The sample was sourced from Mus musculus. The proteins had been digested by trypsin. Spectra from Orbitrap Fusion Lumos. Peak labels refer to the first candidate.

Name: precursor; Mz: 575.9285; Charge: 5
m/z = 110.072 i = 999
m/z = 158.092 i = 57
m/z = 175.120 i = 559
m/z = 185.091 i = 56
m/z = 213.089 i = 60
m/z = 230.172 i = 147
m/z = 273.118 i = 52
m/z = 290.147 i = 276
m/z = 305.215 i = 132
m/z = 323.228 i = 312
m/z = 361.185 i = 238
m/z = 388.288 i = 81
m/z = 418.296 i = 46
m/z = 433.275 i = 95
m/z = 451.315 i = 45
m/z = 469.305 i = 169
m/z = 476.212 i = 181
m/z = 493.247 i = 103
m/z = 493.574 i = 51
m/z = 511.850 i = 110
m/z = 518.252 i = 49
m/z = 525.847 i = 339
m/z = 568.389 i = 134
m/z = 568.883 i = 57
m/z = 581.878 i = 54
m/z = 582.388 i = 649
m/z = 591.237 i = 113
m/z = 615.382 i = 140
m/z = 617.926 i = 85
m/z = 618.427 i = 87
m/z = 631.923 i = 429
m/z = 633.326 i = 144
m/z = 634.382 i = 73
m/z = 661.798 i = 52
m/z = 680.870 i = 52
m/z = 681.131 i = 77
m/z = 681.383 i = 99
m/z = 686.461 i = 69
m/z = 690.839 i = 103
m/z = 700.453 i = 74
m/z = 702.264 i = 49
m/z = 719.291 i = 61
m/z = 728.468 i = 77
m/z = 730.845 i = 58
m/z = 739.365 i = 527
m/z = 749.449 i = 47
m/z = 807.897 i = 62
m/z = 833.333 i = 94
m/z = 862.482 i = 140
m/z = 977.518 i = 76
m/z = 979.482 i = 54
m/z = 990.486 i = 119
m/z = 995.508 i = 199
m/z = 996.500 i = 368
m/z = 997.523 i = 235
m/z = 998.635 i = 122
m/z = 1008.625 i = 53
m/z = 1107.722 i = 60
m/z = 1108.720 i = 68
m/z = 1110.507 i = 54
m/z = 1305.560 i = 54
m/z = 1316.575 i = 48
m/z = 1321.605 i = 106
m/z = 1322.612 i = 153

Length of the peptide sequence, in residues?
19 amino acid residues.

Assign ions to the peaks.
110.072	H immonium
158.092	y1-NH3
175.120	y1
273.118	y2-NH3
290.147	y2
305.215	tag ion
361.185	y3
476.212	y4
493.247	y10+++
591.237	y5
633.326	y8++
690.839	y9++
702.264	y6-NH3
719.291	y6
730.845	y10-NH3++
739.365	y10++
807.897	y11++
833.333	y7

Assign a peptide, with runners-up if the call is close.
(+304.21)-FRQLSILVHPDK(+304.21)NQDDADR
Confidence in the match: fairly confident, 90%
Runners-up: none in contention